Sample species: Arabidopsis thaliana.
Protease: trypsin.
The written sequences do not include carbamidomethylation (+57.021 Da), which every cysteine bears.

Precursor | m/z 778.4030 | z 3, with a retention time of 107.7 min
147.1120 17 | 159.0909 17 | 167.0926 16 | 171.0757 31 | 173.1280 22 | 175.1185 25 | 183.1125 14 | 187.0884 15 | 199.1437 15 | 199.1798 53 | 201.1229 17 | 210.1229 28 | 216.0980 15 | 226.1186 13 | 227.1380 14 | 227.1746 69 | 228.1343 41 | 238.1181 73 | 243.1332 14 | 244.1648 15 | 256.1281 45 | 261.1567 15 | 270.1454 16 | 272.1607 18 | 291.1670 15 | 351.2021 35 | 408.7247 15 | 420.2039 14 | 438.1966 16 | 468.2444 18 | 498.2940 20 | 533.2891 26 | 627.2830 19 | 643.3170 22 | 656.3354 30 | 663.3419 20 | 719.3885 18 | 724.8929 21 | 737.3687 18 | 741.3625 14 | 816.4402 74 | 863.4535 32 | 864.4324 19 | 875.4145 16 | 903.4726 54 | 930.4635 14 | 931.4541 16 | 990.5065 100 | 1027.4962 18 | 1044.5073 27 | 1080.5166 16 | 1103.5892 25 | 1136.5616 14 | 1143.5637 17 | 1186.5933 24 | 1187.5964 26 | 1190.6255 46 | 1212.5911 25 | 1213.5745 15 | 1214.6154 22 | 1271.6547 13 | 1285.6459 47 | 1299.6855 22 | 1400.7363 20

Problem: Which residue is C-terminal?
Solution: It is lysine (K).

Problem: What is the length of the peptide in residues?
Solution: Number of residues: 23.

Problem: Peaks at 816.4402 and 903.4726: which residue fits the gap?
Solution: The gap amounts to 87.0324; the matching residue is serine (S) at residue mass 87.0320.

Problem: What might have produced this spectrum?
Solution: LLVGDPSTCTVSISSPSVLEGSK - very strong

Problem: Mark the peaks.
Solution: {"y1": 147.11, "y3": 291.17, "y4": 420.20, "y5": 533.29, "y7": 719.39, "y8": 816.44, "y8++": 408.72, "y9": 903.47, "y10": 990.51, "y11": 1103.59, "y12": 1190.63, "b2": 227.17, "b5": 498.29, "b10": 1044.51, "b11": 1143.56, "b12-H2O": 1212.59, "a2": 199.18}

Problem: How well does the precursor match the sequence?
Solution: The theoretical value, m/z 778.4017, yields a relative error of +1.7 ppm.

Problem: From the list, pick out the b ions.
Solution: b2, b5, b10 and b11.